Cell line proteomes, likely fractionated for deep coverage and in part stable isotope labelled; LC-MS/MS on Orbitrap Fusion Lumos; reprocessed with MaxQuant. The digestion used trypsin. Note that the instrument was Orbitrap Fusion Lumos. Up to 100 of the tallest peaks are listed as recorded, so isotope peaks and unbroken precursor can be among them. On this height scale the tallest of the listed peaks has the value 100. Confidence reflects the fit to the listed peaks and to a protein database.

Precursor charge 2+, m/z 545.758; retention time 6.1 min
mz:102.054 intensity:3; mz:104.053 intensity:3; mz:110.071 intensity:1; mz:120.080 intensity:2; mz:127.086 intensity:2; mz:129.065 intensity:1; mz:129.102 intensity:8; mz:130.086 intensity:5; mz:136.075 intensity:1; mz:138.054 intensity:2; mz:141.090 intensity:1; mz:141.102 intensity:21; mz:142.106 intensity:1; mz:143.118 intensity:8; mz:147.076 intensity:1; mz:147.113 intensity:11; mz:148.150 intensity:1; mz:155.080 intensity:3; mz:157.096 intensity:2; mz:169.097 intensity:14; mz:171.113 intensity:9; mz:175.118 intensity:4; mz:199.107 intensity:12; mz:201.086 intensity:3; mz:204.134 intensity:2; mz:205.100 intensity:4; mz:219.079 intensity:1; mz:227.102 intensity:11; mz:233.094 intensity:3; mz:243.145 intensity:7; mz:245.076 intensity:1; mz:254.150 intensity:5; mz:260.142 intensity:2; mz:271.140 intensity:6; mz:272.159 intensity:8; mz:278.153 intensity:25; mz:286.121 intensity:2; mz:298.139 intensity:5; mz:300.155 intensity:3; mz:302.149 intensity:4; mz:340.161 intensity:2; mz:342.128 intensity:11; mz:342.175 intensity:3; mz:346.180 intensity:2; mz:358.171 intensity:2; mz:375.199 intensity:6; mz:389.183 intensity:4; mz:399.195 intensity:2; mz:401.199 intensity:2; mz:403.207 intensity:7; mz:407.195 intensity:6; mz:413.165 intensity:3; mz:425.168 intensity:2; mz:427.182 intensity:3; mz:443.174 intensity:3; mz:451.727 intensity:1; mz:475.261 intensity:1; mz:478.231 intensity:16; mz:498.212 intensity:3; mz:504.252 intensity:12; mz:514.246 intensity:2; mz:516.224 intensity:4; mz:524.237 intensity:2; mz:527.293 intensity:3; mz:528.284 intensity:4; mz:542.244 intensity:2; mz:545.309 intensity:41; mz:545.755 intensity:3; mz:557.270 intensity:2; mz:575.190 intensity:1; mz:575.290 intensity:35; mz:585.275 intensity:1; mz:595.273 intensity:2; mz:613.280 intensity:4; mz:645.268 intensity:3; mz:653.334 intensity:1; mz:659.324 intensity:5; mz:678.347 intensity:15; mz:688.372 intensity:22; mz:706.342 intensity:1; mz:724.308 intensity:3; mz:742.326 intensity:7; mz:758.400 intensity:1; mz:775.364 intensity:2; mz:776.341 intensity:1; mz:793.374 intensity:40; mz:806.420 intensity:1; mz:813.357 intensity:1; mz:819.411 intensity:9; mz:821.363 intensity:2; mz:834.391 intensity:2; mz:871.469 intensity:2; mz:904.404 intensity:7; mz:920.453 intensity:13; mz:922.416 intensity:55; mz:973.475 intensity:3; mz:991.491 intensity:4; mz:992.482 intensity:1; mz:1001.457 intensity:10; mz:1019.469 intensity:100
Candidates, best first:
1) APEDTVAEMK, 99%
Modified residues: none
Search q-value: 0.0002
Neutral mass: 1089.501 Da
Order not shown by the fragments: T5-V6
Ion assignments: y1 147.113; y2 278.153; y3 407.195; y4 478.231; y6 678.347; y7 793.374; y8 922.416; y9 1019.469; b2 169.097; b3 298.139; b4 413.165; b6 613.280; b8 813.357; y1-H2O 129.102; y1-NH3 130.086; y2-H2O 260.142; y3-H2O 389.183; y7-H2O 775.364; y7-NH3 776.341; y8-H2O 904.404; y9-H2O 1001.457; b6-H2O 595.273; a2 141.102; prec(2+) 545.755; int(VA-CO) 143.118; int(VA) 171.113; int(PE-CO) 199.107; int(AE) 201.086; int(PE) 227.102; int(ED) 245.076; int(TVA-H2O) 254.150; int(TVA) 272.159; int(VAE) 300.155; int(PED) 342.128; int(TVAE) 401.199; int(PEDT) 443.174; int(PEDTV) 542.244; immonium E 102.054; immonium M 104.053; a2 M+1 142.106